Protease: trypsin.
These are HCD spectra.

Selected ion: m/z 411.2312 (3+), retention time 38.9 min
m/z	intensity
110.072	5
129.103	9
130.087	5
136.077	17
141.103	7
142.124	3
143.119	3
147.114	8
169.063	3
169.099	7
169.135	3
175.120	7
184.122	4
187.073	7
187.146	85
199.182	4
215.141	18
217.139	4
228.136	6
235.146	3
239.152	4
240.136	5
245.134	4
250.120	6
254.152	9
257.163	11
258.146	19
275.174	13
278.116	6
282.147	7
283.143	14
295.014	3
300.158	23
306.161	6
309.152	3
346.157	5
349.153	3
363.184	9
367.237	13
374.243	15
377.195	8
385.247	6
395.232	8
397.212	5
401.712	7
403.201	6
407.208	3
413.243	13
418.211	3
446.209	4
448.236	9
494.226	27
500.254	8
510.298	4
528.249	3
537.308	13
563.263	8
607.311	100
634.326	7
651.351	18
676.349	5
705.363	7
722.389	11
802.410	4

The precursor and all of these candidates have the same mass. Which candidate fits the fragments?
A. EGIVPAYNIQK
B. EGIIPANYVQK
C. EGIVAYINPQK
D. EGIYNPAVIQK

Selected: B, EGIIPANYVQK.

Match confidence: 0.99
Annotated peaks: y1-H2O = 129.10, y1-NH3 = 130.09, immonium Y = 136.08, y1 = 147.11, b2-H2O = 169.06, b2 = 187.07, y2-H2O = 257.16, y2-NH3 = 258.15, y2 = 275.17, b3-H2O = 282.15, internal-PAN = 283.14, b3 = 300.16, internal-ANY = 349.15, y3 = 374.24, a4 = 385.25, b4-H2O = 395.23, y7-NH3 2+ = 401.71, b4 = 413.24, internal-PANY = 446.21, b5 = 510.30, y4 = 537.31, y5-NH3 = 634.33, y5 = 651.35, y6-NH3 = 705.36, y6 = 722.39, y7-NH3 = 802.41